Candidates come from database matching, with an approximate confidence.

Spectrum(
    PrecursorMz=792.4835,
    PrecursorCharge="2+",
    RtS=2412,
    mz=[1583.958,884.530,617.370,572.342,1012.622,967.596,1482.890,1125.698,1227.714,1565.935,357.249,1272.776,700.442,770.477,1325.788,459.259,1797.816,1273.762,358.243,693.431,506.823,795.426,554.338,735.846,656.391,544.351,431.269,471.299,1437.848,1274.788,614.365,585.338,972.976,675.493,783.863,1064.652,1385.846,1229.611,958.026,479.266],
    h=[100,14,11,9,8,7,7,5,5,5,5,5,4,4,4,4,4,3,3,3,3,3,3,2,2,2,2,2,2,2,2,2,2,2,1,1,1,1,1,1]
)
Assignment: TPLFLKPGIPYPIK
Confidence: high
Not ruled out: none found
Modifications: none | Molecular formula: C80H126N16O17 | Mass error: +2.4 ppm | Observed mass: 1582.952 Da | Residues the ladder does not order: P7-I9, P12-I13
Marked peaks: 357.249 is y3; 617.370 is y5; 884.530 is y8; 1012.622 is y9; 506.823 is y9 2+; 1125.698 is y10; 1272.776 is y11; 1385.846 is y12; 693.431 is y12 2+; 1482.890 is y13; 459.259 is b4; 572.342 is b5; 700.442 is b6; 967.596 is b9; 1064.652 is b10; 1227.714 is b11; 614.365 is b11 2+; 1437.848 is b13; 554.338 is b5-H2O; 544.351 is a5; 1583.958 is precursor; 471.299 is int(PLFL)

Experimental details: Source species: Homo sapiens. Protease for the digest: trypsin. Note that the instrument was maXis.